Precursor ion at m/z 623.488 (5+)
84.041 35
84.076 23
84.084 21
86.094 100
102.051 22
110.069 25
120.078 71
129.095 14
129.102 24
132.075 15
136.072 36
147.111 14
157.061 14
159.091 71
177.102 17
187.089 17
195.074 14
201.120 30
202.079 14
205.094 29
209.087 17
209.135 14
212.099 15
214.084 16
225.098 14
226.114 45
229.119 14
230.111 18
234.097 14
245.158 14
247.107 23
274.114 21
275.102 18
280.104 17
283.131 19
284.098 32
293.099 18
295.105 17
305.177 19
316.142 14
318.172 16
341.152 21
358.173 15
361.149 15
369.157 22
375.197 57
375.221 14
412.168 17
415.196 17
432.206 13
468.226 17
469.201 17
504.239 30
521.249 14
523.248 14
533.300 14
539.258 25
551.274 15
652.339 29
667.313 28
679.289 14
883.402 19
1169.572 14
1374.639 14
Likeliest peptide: FGSSISGSHVAIDDIEGAWNSSTQYEGGNK - 0.60
Precursor neutral mass: 3112.404 Da
Ion assignments: 147.11 -> y1 | 318.17 -> y3 | 375.20 -> y4 | 504.24 -> y5 | 667.31 -> y6 | 205.09 -> b2 | 129.10 -> y1-H2O | 358.17 -> y4-NH3 | 187.09 -> b2-H2O | 274.11 -> b3-H2O | 361.15 -> b4-H2O | 177.10 -> a2 | 86.09 -> imm L/I | 110.07 -> imm H | 120.08 -> imm F | 136.07 -> imm Y | 159.09 -> imm W

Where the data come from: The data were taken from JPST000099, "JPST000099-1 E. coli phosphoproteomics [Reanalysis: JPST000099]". Biological source: Escherichia coli. Conditions of this sample: extract: phosphopeptide enrichment. Protein digestion was performed with trypsin. Instrument: TripleTOF 5600.